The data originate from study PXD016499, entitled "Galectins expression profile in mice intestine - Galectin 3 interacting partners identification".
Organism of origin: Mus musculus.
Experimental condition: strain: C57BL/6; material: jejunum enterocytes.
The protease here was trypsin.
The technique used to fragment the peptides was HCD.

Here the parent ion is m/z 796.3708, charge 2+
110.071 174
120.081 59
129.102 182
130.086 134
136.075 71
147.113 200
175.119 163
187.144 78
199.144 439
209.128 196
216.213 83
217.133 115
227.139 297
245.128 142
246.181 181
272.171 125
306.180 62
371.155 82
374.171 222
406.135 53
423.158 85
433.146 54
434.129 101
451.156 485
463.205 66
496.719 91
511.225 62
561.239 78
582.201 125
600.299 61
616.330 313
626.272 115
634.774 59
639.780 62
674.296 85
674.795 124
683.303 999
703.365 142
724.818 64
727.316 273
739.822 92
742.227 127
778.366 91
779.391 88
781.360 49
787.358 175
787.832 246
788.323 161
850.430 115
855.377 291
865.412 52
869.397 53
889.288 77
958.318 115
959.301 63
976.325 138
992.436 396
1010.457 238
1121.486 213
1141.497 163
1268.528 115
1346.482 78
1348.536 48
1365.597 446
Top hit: [Delta:H(2)C(2)]-ISPFEHQTYC[Carbamidomethyl]QR
Match probability: 0.60
Runners-up: something unlisted (0.40)
Peak assignments: 683.30 y10^2, 1365.60 y10, 199.14 a2, 992.44 y7, 227.14 b2, 855.38 y6, 727.32 y5, 374.17 PFE internal, 1121.49 y8, 209.13 b2-H2O, 787.36 p-H2O^2, 110.07 imm H, 175.12 y1, 245.13 PF internal, 674.80 y10-NH3^2, 217.13 PF-CO internal, 1268.53 y9, 626.27 y4, 496.72 y7^2, 674.30 y10-H2O^2, 561.24 y8^2, 136.08 imm Y, 463.21 y3, 306.18 b3-H2O, 511.23 PFEH internal, 600.30 b5, 634.77 y9^2, 120.08 imm F, 865.41 b7